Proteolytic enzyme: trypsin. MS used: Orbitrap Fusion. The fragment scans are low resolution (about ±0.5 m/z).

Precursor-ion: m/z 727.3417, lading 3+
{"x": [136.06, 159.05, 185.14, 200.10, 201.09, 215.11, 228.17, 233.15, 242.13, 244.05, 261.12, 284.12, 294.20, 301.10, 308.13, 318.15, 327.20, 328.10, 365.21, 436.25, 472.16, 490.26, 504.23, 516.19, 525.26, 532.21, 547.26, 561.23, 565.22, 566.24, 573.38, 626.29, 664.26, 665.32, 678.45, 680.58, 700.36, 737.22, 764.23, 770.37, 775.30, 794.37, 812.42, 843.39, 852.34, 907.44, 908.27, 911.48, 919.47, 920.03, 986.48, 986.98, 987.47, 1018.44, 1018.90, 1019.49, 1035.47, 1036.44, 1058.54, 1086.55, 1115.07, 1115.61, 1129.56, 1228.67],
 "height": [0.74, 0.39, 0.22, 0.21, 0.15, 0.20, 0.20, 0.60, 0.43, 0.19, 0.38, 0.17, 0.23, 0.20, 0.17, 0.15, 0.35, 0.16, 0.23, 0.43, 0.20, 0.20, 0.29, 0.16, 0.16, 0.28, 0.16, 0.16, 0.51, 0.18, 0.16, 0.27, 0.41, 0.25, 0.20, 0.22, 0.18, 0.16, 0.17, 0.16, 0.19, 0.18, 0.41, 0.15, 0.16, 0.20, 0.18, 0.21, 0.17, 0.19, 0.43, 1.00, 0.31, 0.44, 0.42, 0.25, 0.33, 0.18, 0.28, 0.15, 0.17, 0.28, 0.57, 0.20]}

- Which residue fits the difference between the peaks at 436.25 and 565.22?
  Subtraction gives 128.97, which matches the residue mass of glutamate (E) (129.04).

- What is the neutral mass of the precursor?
  2179.003 Da, which is the difference m/z − 1.00728 multiplied by 3.

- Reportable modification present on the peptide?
  None.

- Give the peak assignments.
  y2 294.20
y3 365.21
y4 436.25
y5 565.22
y6 664.26
y8 907.44
y10 1035.47
y13^2 700.36
b2 261.12
b4 561.23
b9^2 573.38
y5-H2O 547.26
a2 233.15
immonium Y 136.06
immonium W 159.05
y5+i 566.24
y10+i 1036.44

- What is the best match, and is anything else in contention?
  #1 LFWNYGSNYGANEVEAAFK (99%)